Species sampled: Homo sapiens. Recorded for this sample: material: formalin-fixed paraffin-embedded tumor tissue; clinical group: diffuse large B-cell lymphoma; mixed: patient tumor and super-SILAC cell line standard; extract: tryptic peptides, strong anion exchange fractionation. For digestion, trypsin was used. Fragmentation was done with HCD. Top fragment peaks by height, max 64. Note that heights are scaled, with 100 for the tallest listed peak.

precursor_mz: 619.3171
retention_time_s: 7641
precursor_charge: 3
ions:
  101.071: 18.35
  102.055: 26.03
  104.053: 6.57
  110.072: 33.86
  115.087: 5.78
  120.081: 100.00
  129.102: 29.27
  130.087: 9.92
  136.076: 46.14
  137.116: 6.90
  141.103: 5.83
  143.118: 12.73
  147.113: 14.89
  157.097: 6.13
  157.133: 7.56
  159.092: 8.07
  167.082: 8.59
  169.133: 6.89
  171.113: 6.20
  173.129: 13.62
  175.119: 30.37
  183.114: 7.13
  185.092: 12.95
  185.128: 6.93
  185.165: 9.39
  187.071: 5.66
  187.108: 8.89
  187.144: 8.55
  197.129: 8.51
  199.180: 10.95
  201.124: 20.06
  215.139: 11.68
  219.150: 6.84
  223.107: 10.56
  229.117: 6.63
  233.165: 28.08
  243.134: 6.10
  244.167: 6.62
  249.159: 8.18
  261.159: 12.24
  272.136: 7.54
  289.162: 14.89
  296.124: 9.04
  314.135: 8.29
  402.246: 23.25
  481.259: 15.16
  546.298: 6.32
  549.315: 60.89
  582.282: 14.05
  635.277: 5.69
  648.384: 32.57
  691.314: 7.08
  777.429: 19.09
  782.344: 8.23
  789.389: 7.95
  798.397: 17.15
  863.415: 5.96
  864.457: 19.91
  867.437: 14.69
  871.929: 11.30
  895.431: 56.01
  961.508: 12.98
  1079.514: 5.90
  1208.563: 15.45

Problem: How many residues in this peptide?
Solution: Number of residues: 15.

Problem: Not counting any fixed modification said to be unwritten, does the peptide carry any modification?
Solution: None to report.

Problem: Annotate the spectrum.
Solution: y(1) = 175.119, y(2) = 289.162, y(3) = 402.246, y(4) = 549.315, y(5) = 648.384, y(6) = 777.429, y(7) = 864.457, y(8) = 961.508, y(8)^2+ = 481.259, y(13)^2+ = 798.397, y(14)^2+ = 871.929, b(2) = 261.159, b(4) = 546.298, b(7) = 895.431, b(9) = 1079.514, b(10) = 1208.563, y(2)-NH3 = 272.136, y(13)-H2O^2+ = 789.389, y(14)-NH3^2+ = 863.415, a(2) = 233.165, a(7) = 867.437, internal-PS-CO = 157.097, internal-PS-H2O = 167.082, internal-PS = 185.092, internal-GE = 187.071, internal-EV-CO = 201.124, internal-EV = 229.117, internal-EPS-H2O = 296.124, internal-EPS = 314.135, imm. E = 102.055, imm. F = 120.081, imm. Y = 136.076

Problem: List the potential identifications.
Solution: LFERYGEPSEVFINR
Match confidence: 99%

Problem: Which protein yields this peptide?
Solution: Paraspeckle component 1 (PSPC1, Q8WXF1), residues 101 to 115.